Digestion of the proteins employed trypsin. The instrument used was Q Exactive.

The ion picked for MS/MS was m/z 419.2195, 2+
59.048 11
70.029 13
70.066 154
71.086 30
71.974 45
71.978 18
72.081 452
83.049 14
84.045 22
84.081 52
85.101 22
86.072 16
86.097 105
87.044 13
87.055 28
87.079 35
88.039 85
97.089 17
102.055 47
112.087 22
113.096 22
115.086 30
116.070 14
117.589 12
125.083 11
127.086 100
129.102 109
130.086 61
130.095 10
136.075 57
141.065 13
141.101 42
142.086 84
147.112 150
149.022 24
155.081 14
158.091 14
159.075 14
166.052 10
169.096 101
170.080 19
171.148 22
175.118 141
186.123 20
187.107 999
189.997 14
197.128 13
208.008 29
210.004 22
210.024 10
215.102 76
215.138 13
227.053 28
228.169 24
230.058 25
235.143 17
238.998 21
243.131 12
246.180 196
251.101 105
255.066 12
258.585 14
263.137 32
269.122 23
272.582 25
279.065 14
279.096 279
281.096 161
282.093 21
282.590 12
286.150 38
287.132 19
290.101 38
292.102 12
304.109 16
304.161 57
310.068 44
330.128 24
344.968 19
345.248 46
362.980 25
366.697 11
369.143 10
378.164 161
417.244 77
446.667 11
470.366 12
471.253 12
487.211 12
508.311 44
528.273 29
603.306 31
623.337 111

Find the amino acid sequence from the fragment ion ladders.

Precursor at m/z 419.2195 and 2+, hence neutral mass 836.424 Da.

The y ions, taken from the C-terminus, build up from water plus a proton (19.018):
y1 147.112: +128.094 = K
y2 246.180: +99.068 = V
y3 345.248: +99.068 = V
y4 508.311: +163.063 = Y
y5 623.337: +115.026 = D
From the last y ion to the whole peptide (MH+): 214.09 = a gap that could be D + V

Reading the b ions from the N-terminus, with a proton (1.007) as the start:
b2 215.102: +214.095 = a gap that could be D + V
b3 330.128: +115.026 = D

These singly charged ions give only part of the sequence: [gap 214.095]DYVVK.

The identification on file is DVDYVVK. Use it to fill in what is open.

214.095 = DV (calculated 214.095)
Whole peptide: calculated 836.428 Da, measured 836.424.

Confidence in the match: 95%
Peak assignments:
a2: 187.107
imm V: 72.081
internal-DY: 279.096
y2: 246.180
internal-VDY: 378.164
y1: 147.112
y5: 623.337
y1-18: 129.102
internal-DY-28: 251.101
a1: 88.039
b2: 215.102
y1-17: 130.086
imm Y: 136.075
imm K-17: 84.081
y3: 345.248
y4: 508.311
internal-YV: 263.137
y2-18: 228.169
b3: 330.128
internal-YV-28: 235.143